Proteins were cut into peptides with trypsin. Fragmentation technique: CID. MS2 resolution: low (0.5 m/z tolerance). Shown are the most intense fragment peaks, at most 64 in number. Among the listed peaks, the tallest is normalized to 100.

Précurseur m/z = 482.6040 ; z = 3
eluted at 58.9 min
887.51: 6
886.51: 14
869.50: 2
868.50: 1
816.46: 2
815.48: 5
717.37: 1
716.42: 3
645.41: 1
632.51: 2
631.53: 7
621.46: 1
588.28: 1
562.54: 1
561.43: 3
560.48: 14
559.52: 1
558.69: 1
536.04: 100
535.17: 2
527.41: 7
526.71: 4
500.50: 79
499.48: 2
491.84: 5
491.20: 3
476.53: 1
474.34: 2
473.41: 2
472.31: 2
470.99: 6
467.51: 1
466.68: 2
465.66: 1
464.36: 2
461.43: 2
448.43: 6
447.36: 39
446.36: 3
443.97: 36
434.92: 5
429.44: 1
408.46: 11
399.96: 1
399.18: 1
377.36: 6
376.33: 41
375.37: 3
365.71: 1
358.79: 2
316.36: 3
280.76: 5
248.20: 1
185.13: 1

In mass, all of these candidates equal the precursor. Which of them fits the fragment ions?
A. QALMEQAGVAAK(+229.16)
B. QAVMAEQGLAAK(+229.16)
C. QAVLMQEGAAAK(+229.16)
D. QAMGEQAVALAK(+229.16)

Answer: D
How many b and y ions does each candidate match? 3 for A, 8 for B, 2 for C and 13 for D.

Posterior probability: 99%
Fragment ions: {"376.33": "y1", "447.36": "y2", "560.48": "y3", "280.76": "y3++", "631.53": "y4", "316.36": "y4++", "716.42": "b7", "815.48": "b8", "408.46": "b8++", "886.51": "b9", "443.97": "b9++", "500.50": "b10++", "536.04": "b11++", "434.92": "b9-H2O++", "377.36": "y1 isotope", "448.43": "y2 isotope", "561.43": "y3 isotope", "632.51": "y4 isotope", "717.37": "b7 isotope", "816.46": "b8 isotope", "887.51": "b9 isotope"}